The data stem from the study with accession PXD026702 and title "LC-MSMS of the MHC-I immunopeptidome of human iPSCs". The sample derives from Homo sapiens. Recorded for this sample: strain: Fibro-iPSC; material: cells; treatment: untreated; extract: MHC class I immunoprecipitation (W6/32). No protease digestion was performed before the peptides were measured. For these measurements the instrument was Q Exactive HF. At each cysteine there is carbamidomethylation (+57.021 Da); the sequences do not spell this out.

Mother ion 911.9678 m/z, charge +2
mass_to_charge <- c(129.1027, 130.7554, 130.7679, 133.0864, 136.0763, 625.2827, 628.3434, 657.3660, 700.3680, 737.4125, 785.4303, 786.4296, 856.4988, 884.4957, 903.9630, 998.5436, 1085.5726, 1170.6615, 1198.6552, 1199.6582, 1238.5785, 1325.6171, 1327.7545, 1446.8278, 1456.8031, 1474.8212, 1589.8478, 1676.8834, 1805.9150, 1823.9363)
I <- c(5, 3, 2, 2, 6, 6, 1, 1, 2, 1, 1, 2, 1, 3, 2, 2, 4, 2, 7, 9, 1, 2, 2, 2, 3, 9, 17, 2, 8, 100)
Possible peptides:
* RGGSISVQVNSIKFDSE (prob. 90%)
PTMs: none
Chemical formula: C77H127N23O28
Theoretical neutral mass: 1821.9221 Da
Share of listed intensity explained: 19%
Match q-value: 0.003
Protein match: Nucleolar and coiled-body phosphoprotein 1 (NOLC1, Q14978)
Taxon: Homo sapiens
Observed mass: 1821.921 Da
Fragment assignments:
mz,ion
625.2827,y5
657.3660,b7
785.4303,b8
884.4957,b9
998.5436,b10
1085.5726,b11
1198.6552,b12
737.4125,b14(2+)
1456.8031,b14-NH3
856.4988,a9
1170.6615,a12
1199.6582,b12 iso1